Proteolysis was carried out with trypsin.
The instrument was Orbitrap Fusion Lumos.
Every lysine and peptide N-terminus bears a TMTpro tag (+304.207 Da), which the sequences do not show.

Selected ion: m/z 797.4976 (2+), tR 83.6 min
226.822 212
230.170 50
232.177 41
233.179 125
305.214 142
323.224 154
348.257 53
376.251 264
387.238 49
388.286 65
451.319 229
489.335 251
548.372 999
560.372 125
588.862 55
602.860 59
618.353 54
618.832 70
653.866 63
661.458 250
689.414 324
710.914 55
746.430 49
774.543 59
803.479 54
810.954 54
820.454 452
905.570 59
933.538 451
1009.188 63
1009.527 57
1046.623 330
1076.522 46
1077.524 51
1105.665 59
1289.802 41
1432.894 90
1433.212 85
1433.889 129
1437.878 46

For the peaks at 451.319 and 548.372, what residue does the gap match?
Measured gap 97.053 versus residue mass 97.053: a match to proline (P).

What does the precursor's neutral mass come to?
Applying (m/z − 1.00728) × 2 yields 1592.981 Da.

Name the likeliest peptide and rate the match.
- AIAEMILPK [99%]

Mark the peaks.
cleaved tag	305.214
a1	348.257
b1	376.251
y1	451.319
b2	489.335
y2	548.372
b3	560.372
y3	661.458
b4	689.414
y4	774.543
b5	820.454
b6	933.538
b7	1046.623
y7	1105.665

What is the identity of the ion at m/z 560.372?
At m/z 560.372: b3, corresponding to the first 3 residues (AIA), charge 1+.

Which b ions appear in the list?
b1, b2, b3, b4, b5, b6 and b7.

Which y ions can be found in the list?
y1, y2, y3, y4 and y7.

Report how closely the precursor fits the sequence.
Using the theoretical m/z of 797.4983, one obtains an error of -0.9 ppm.